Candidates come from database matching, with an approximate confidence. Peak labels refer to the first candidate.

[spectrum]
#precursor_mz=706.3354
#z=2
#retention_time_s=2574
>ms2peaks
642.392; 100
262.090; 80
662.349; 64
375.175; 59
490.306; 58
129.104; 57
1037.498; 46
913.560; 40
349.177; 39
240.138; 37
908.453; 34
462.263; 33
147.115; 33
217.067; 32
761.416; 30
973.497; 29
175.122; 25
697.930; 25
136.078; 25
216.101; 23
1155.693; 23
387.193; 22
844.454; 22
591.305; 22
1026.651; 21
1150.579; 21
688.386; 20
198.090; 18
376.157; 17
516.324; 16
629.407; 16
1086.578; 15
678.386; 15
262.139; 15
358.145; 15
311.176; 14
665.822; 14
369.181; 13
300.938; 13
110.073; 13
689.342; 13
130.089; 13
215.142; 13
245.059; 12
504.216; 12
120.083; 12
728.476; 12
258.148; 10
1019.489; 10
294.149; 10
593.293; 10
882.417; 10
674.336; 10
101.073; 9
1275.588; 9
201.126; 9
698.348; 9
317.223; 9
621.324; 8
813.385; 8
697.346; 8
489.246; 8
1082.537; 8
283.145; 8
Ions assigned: 129.104 = y1-H2O | 130.089 = y1-NH3 | 147.115 = y1 | 198.090 = b2-CH4SO | 262.090 = b2 | 311.176 = b3-CH4SO | 349.177 = y3 | 358.145 = b3-NH3 | 375.175 = b3 | 376.157 = internal-EM[Oxidation]V | 462.263 = y4 | 489.246 = internal-LEM[Oxidation]V | 504.216 = b4 | 591.305 = y5 | 662.349 = y6 | 674.336 = parent-CH4SO^2 | 761.416 = y7 | 844.454 = y8-CH4SO | 908.453 = y8 | 973.497 = y9-CH4SO | 1019.489 = y9-H2O | 1037.498 = y9 | 1086.578 = y10-CH4SO | 1150.579 = y10
Rank 1: M[Oxidation]NLEM[Oxidation]VAELSDK
P(correct): 0.99
Mods: oxidation on M1 and oxidation on M5
Elemental formula: C57H98N14O23S2
Calculated monoisotopic mass: 1410.6371 Da
Mass error: +13.6 ppm
Bonds covered: 9 of 11
Source protein: phosphoenolpyruvate--glycerone phosphotransferase (dhaM, A0A1D2K391)
Taxon: Brochothrix thermosphacta
Order not fixed by the main ion series: M1-N2, S10-D11
Likely also present: EKELGQVIAQGIK (2+), giving 258.148 = b2 | 317.223 = y3 | 387.193 = b3 | 516.324 = y5 | 629.407 = y6 | 728.476 = y7 | 913.560 = y9 | 1026.651 = y10 | 1155.693 = y11

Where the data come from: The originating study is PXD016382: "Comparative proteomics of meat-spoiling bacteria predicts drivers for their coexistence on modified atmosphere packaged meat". Recorded for this sample: material: bacterial cells; medium: meat simulation medium; time: exponential growth phase. Cleavage enzyme: trypsin. Fragmentation by HCD; spectra measured on Q Exactive HF-X.